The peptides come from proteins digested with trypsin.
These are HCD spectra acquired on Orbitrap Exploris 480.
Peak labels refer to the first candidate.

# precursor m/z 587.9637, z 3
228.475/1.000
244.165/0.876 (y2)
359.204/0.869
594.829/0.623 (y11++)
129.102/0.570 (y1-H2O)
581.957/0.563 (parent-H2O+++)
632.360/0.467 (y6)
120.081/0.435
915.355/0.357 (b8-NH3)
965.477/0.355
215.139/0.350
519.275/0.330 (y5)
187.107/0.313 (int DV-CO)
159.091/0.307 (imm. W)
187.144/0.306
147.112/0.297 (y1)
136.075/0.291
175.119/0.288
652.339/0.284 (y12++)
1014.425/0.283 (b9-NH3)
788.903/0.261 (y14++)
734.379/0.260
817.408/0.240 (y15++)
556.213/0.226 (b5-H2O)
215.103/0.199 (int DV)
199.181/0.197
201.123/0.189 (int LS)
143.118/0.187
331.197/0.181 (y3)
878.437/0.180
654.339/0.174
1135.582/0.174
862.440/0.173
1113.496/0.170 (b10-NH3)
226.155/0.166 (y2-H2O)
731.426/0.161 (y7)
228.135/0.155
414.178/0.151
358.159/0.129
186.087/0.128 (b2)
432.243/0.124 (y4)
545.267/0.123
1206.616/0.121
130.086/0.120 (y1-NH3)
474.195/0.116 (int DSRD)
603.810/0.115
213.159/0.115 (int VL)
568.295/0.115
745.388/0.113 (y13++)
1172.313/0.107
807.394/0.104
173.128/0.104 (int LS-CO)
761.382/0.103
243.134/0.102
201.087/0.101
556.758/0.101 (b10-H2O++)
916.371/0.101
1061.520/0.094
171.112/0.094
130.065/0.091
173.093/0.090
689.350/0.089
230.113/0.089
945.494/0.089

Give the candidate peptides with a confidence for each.
QGSWDSRDVVLSTSPK - 99%